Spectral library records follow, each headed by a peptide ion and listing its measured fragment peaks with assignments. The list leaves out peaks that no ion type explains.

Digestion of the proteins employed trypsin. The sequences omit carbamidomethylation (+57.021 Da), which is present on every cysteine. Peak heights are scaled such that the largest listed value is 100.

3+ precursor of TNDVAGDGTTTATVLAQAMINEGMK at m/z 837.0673
331.120 65 b(3)
430.189 61 b(4)
464.213 19 y(4)
501.230 56 b(5)
561.223 14 y(5)-NH3
578.254 58 y(5)
673.276 16 b(7)
691.341 46 y(6)
822.379 100 y(7)
831.344 16 b(9)
876.402 12 y(8)-NH3
893.417 94 y(8)
1004.460 25 y(9)-NH3
1021.476 47 y(9)
1092.522 56 y(10)
1187.509 57 b(13)-H2O
1205.523 48 b(13)
1205.596 26 y(11)
1304.605 44 b(14)
1417.669 39 b(15)
Probability correct: 0.99

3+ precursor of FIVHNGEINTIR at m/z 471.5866
288.198 8 y(2)
329.180 7 int. INT
351.173 9 int. VHN
389.244 29 y(3)
485.280 8 y(4)-H2O
486.261 21 y(4)-NH3
503.288 100 y(4)
518.261 8 y(9)-H2O 2+
527.270 51 y(9) 2+
616.371 44 y(5)
624.333 7 y(11)-H2O 2+
668.345 24 b(6)
745.410 9 y(6)
780.355 11 b(7)-NH3
784.432 8 y(7)-H2O
785.412 6 y(7)-NH3
797.391 62 b(7)
802.435 28 y(7)
916.487 40 y(8)
1035.515 37 y(9)-H2O
1135.571 19 y(10)-NH3
1152.604 51 y(10)
1248.660 13 y(11)-NH3
1265.682 29 y(11)
Probability correct: 0.99